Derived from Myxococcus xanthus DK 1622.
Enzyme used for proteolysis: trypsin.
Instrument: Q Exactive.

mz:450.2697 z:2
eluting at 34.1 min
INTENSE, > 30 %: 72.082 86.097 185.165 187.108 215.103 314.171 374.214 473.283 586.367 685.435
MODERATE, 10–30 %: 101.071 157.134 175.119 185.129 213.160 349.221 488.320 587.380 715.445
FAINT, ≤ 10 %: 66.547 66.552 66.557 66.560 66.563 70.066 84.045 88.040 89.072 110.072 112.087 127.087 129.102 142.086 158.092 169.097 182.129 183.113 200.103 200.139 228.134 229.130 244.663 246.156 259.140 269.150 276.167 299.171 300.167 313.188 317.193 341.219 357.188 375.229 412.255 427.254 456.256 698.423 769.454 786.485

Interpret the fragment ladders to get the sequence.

At charge 2+, a precursor m/z of 450.2697 gives a neutral mass of 898.525 Da.

y ladder, starting at 19.018 for water plus a proton, read from the C-terminus:
y1 175.119: +156.101 = R
y2 246.156: +71.037 = A
y3 317.193: +71.037 = A
y4 374.214: +57.021 = G
y5 473.283: +99.069 = V
y6 586.367: +113.084 = L/I
y7 685.435: +99.068 = V
From the last y ion up to MH+: 214.10 = a gap, perhaps D + V

b ladder as read from the N-terminus, with a proton (1.007) as the base:
b2 215.103: +214.096 = a gap, perhaps D + V
b3 314.171: +99.068 = V
b4 427.254: +113.083 = L/I

These singly charged ions give only part of the sequence: [214.096]VLVGAAR. Each L may be isoleucine.

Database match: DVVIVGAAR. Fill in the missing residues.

214.096 = DV (calculated 214.095)
The peptide's calculated mass is 898.524 Da.

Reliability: 99%
Matched peaks:
| m/z | ion |
|---|---|
| 187.11 | a2 |
| 215.10 | b2 |
| 473.28 | y5 |
| 86.10 | imm L/I |
| 586.37 | y6 |
| 72.08 | imm V |
| 374.21 | y4 |
| 314.17 | b3 |
| 685.44 | y7 |
| 185.17 | int(VI-CO) |
| 175.12 | y1 |
| 213.16 | int(VI) |
| 200.10 | int(GAA) |
| 427.25 | b4 |
| 357.19 | y4-NH3 |
| 229.13 | y2-NH3 |
| 158.09 | y1-NH3 |
| 456.26 | y5-NH3 |
| 228.13 | int(VGA) |
| 299.17 | int(VGAA) |
| 112.09 | imm R-NH3 |
| 246.16 | y2 |
| 300.17 | y3-NH3 |
| 88.04 | a1 |
| 317.19 | y3 |
| 341.22 | int(IVGA) |
Further peaks fit a co-eluting peptide: LAQVLVTR, 2+, precursor 450.29. Ions: b2 185.13, y2 276.17, b3 313.19, b4 412.26, y4 488.32, y6 715.45, y7 786.49